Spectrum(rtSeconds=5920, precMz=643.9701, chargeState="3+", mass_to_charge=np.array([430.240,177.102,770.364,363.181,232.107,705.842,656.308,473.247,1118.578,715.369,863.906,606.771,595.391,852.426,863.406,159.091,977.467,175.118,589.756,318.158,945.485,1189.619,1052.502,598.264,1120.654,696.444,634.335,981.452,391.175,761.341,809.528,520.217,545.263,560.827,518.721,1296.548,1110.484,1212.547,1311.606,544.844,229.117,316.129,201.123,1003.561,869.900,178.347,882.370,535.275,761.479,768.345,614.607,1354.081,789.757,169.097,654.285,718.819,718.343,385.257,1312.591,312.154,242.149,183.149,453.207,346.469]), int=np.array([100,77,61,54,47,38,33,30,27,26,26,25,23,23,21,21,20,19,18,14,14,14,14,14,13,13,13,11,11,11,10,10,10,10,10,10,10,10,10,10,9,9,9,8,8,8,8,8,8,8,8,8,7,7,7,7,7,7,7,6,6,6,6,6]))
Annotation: 159.091 [W immonium], 175.118 [y1], 177.102 [a1], 201.123 [internal EV-CO], 229.117 [internal EV], 316.129 [internal WE], 363.181 [a2], 391.175 [b2], 430.240 [y4], 520.217 [b3], 545.263 [y5], 598.264 [y11-NH3^2], 606.771 [y11^2], 656.308 [y12^2], 705.842 [y13^2], 715.369 [y7], 718.343 [b5], 770.364 [y14^2], 852.426 [y8], 863.406 [y15^2], 863.906 [y15^2 isotope], 1052.502 [y10], 1212.547 [y11], 1311.606 [y12]
ID: [+57.0215]-FWEVVC[+57.0215]AEHGIDPTGR (leaning, 75%)

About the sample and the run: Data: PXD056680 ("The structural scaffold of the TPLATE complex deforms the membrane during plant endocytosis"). The sample material stems from Arabidopsis thaliana. Cleavage enzyme: trypsin.